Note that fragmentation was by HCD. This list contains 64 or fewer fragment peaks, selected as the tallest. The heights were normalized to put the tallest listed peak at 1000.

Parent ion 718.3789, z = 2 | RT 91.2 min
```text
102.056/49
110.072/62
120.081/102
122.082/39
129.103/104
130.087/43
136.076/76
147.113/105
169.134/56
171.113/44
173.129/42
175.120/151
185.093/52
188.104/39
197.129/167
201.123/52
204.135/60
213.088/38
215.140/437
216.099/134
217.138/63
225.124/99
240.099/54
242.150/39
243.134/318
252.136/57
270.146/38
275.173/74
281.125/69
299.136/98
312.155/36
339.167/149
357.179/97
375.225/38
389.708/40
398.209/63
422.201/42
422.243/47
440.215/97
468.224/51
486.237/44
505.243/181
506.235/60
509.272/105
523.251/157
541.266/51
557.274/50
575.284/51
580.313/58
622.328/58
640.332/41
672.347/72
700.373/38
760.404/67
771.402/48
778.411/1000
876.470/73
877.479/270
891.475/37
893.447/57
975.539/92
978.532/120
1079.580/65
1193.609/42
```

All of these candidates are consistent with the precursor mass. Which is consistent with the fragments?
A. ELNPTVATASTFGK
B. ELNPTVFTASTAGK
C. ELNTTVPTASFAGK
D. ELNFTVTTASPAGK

Option C. Counting the matched b and y ions gives 6 for A, 7 for B, 14 for C and 7 for D.

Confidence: 0.99
Labelled peaks: 102.056: a1, 120.081: imm. F, 129.103: y1-H2O, 130.087: y1-NH3, 147.113: y1, 169.134: internal VP-CO, 173.129: internal TV-CO, 188.104: internal NT-CO, 197.129: internal VP, 201.123: internal TV, 204.135: y2, 215.140: a2, 216.099: internal NT, 225.124: b2-H2O, 243.134: b2, 252.136: internal PTA-H2O, 270.146: internal PTA, 275.173: y3, 339.167: b3-H2O, 357.179: b3, 389.708: y8²⁺, 422.243: y4, 440.215: b4-H2O, 509.272: y5, 541.266: b5-H2O, 575.284: internal PTASFA, 580.313: y6, 640.332: b6-H2O, 760.404: y8-H2O, 778.411: y8, 877.479: y9, 978.532: y10, 1079.580: y11, 1193.609: y12